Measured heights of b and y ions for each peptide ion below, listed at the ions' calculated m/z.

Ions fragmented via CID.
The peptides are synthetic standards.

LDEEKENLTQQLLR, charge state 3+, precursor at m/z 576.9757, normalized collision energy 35
175.1190	32	y(1)
201.1472	43	y(3)^2
229.1183	150	b(2)
265.1765	7	y(4)^2
288.2030	116	y(2)
329.2057	46	y(5)^2
358.1609	46	b(3)
372.6742	1	b(6)^2
379.7296	141	y(6)^2
401.2871	157	y(3)
429.6956	30	b(7)^2
436.2716	18	y(7)^2
486.2376	131	b(8)^2
487.2035	71	b(4)
493.2931	11	y(8)^2
529.3456	381	y(4)
536.7615	171	b(9)^2
557.8144	28	y(9)^2
600.7908	98	b(10)^2
615.2985	34	b(5)
621.8619	81	y(10)^2
657.4042	537	y(5)
664.8201	142	b(11)^2
686.3832	173	y(11)^2
721.3621	148	b(12)^2
744.3410	84	b(6)
750.9045	999	y(12)^2
758.4519	275	y(6)
777.9041	91	b(13)^2
808.4179	437	y(13)^2
858.3840	90	b(7)
871.5359	12	y(7)
971.4680	126	b(8)
985.5789	4	y(8)
1072.5157	49	b(9)
1114.6215	5	y(9)
1200.5742	13	b(10)
1328.6328	1	b(11)
1441.7169	1	b(12)

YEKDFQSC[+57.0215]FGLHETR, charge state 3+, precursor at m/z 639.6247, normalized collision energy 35
276.1666	306	y(2)
293.1132	165	b(2)
328.1797	12	y(5)^2
356.6905	116	y(6)^2
405.2092	163	y(3)
406.1847	69	b(6)^2
421.2082	70	b(3)
430.2247	74	y(7)^2
449.7007	30	b(7)^2
510.2400	184	y(8)^2
536.2351	160	b(4)
542.2681	559	y(4)
603.2502	142	b(9)^2
617.7853	279	y(10)^2
631.7610	84	b(10)^2
655.3522	134	y(5)
683.3035	100	b(5)
688.3030	54	b(11)^2
691.3195	301	y(11)^2
712.3737	318	y(6)
748.8330	498	y(12)^2
756.8325	46	b(12)^2
811.3621	106	b(6)
812.8805	999	y(13)^2
821.3538	566	b(13)^2
859.4421	212	y(7)
871.8776	130	b(14)^2
877.4017	99	y(14)^2
898.3941	56	b(7)
1019.4727	85	y(8)
1058.4248	29	b(8)
1106.5048	16	y(9)
1375.5988	33	b(11)

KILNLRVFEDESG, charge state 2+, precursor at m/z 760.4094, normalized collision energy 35
242.1863	15	b(2)
292.1139	8	y(3)
355.2704	28	b(3)
407.1409	26	y(4)
419.2871	6	b(7)^2
469.3133	13	b(4)
469.7143	13	y(8)^2
492.8213	19	b(8)^2
526.2563	8	y(9)^2
536.1835	29	y(5)
557.3426	134	b(9)^2
582.3973	34	b(5)
583.2778	27	y(10)^2
614.8561	999	b(10)^2
639.8199	2	y(11)^2
679.3774	881	b(11)^2
683.2519	68	y(6)
696.3619	29	y(12)^2
722.8934	551	b(12)^2
738.4985	137	b(6)
782.3203	24	y(7)
837.5669	159	b(7)
938.4214	149	y(8)
984.6353	213	b(8)
1051.5055	116	y(9)
1113.6779	154	b(9)
1165.5483	186	y(10)
1228.7048	101	b(10)
1278.6324	384	y(11)
1357.7474	35	b(11)
1391.7166	175	y(12)

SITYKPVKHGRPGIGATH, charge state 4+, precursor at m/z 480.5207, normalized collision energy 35
156.0768	12	y(1)
193.0951	1	y(4)^2
201.1234	29	b(2)
257.1244	2	y(2)
270.1523	1	y(8)^3
278.1479	1	y(6)^2
297.1683	1	b(5)^2
302.1711	6	b(3)
326.6743	1	y(7)^2
334.8458	161	y(10)^3
345.6947	1	b(6)^2
352.2063	1	b(9)^3
371.2135	1	b(10)^3
377.5441	4	y(11)^3
385.1830	2	y(4)
404.7249	2	y(8)^2
423.2472	1	b(11)^3
433.2356	25	y(9)^2
442.9178	12	y(13)^3
455.5981	2	b(12)^3
459.2764	4	b(8)^2
465.2344	17	b(4)
474.6053	3	b(13)^3
485.6161	15	y(14)^3
498.2671	1	y(5)
501.7650	85	y(10)^2
512.2999	1	b(14)^3
531.3071	1	b(15)^3
539.9706	71	y(15)^3
554.9861	2	b(16)^3
555.2885	1	y(6)
556.3166	2	b(10)^2
565.8125	6	y(11)^2
573.6531	999	y(16)^3
588.6687	30	b(17)^3
593.3293	2	b(5)
611.3478	6	y(17)^3
615.3467	3	y(12)^2
634.3671	2	b(11)^2
652.3413	5	y(7)
663.8731	75	y(13)^2
682.8935	1	b(12)^2
690.3821	1	b(6)
711.4042	1	b(13)^2
727.9206	15	y(14)^2
789.4505	4	b(7)
796.4570	1	b(15)^2
808.4424	1	y(8)
809.4523	1	y(15)^2
831.9756	4	b(16)^2
865.4639	2	y(9)
916.5181	1	y(17)^2
917.5455	17	b(8)
1002.5228	1	y(10)

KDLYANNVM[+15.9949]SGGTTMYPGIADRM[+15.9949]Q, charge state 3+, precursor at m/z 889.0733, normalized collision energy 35
283.1236	1	y(4)^2
294.1118	6	y(2)
296.1605	2	b(5)^2
357.2133	8	b(3)
375.1842	4	y(6)^2
410.2034	2	b(7)^2
450.2129	29	y(3)
452.2213	305	y(8)^2
459.7376	3	b(8)^2
520.2766	32	b(4)
533.2553	4	b(9)^2
533.7529	134	y(9)^2
565.2399	77	y(4)
576.7713	4	b(10)^2
591.3137	30	b(5)
599.2732	17	y(10)^2
605.2820	5	b(11)^2
633.7928	7	b(12)^2
636.2770	232	y(5)
649.7970	24	y(11)^2
684.3167	31	b(13)^2
700.3209	22	y(12)^2
705.3566	19	b(6)
728.8316	18	y(13)^2
734.8405	52	b(14)^2
749.3610	50	y(6)
757.3423	29	y(14)^2
800.3607	223	b(15)^2
800.8583	223	y(15)^2
806.3825	90	y(7)
819.3995	23	b(7)
874.3760	285	y(16)^2
881.8924	3	b(16)^2
903.4353	999	y(8)
918.4680	44	b(8)
923.9102	23	y(17)^2
930.4188	26	b(17)^2
958.9295	16	b(18)^2
980.9317	9	y(18)^2
1015.4715	138	b(19)^2
1037.9531	17	y(19)^2
1050.9901	78	b(20)^2
1065.5034	48	b(9)
1066.4987	352	y(9)
1073.4717	36	y(20)^2
1108.5035	42	b(21)^2
1152.5354	13	b(10)
1155.0034	11	y(21)^2
1186.5541	75	b(22)^2
1197.5391	72	y(10)
1209.5569	16	b(11)
1211.5454	11	y(22)^2
1260.0718	113	b(23)^2
1266.5784	16	b(12)
1298.5868	29	y(11)
1367.6260	18	b(13)
1399.6344	4	y(12)
1456.6559	5	y(13)
1468.6737	13	b(14)
1513.6774	2	y(14)
1599.7141	34	b(15)
1600.7094	33	y(15)
1762.7775	69	b(16)
1916.8517	1	b(18)

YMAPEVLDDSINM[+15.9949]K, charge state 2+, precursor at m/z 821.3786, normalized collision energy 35
294.1482	15	y(2)
295.1111	119	b(2)
366.1482	120	b(3)
408.1911	88	y(3)
419.6842	2	y(7)^2
463.2010	5	b(4)
476.2262	4	y(8)^2
521.2752	24	y(4)
590.2817	8	y(10)^2
592.2435	35	b(5)
608.3073	123	y(5)
638.8081	999	y(11)^2
674.3267	749	y(12)^2
691.3120	160	b(6)
723.3342	136	y(6)
739.8469	43	y(13)^2
804.3961	133	b(7)
838.3611	310	y(7)
919.4230	58	b(8)
951.4452	427	y(8)
1034.4500	64	b(9)
1050.5135	160	y(9)
1121.4819	16	b(10)
1179.5562	53	y(10)
1234.5660	49	b(11)
1276.6089	727	y(11)
1347.6461	215	y(12)
1348.6089	72	b(12)
1478.6865	5	y(13)
1495.6443	17	b(13)

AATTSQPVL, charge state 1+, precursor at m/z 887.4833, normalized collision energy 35
328.2231	133	y(3)
345.1768	27	b(4)
432.2089	82	b(5)
456.2816	98	y(4)
543.3137	104	y(5)
560.2675	999	b(6)
644.3614	56	y(6)
657.3203	62	b(7)
745.4091	174	y(7)
756.3887	566	b(8)
816.4462	10	y(8)